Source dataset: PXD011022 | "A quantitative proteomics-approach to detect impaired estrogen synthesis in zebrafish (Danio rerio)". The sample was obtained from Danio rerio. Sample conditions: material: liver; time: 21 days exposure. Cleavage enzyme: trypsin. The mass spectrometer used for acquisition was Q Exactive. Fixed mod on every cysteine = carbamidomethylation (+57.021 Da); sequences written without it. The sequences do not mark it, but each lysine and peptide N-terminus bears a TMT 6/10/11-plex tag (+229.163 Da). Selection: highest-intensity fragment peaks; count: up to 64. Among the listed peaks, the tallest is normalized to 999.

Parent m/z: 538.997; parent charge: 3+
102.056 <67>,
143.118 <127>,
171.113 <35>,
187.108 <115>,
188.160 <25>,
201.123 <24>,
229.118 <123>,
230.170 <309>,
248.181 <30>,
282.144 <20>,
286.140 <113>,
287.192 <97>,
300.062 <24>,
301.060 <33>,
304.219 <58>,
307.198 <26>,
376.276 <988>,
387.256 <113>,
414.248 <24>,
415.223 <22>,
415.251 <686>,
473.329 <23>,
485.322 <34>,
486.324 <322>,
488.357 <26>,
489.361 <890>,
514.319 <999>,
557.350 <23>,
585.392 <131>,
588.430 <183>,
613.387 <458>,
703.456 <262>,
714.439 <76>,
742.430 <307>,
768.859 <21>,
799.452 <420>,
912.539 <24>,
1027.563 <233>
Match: GQVVEGLDVIK
How sure: near certain
Next best: none
Modified residues: only the fixed ones
Chemical formula: C67[13C]8H129N15[15N]2O21
Calculated monoisotopic mass: 1613.9758 Da
Explained intensity: 93%
Source protein: Peptidyl-prolyl cis-trans isomerase (ppiaa, A0A8M1PHT1)
Protein positions: 130-140
Precursor neutral mass: 1613.969 Da
Annotated peaks:
m/z 376.276: y1
m/z 489.361: y2
m/z 588.430: y3
m/z 703.456: y4
m/z 287.192: b1
m/z 415.251: b2
m/z 514.319: b3
m/z 613.387: b4
m/z 742.430: b5
m/z 799.452: b6
m/z 912.539: b7
m/z 1027.563: b8
m/z 387.256: a2
m/z 486.324: a3
m/z 585.392: a4
m/z 714.439: a5
m/z 143.118: GL-28 internal
m/z 171.113: GL internal
m/z 201.123: VE-28 internal
m/z 229.118: VE internal
m/z 286.140: VEG internal
m/z 102.056: E immonium
m/z 230.170: tag ion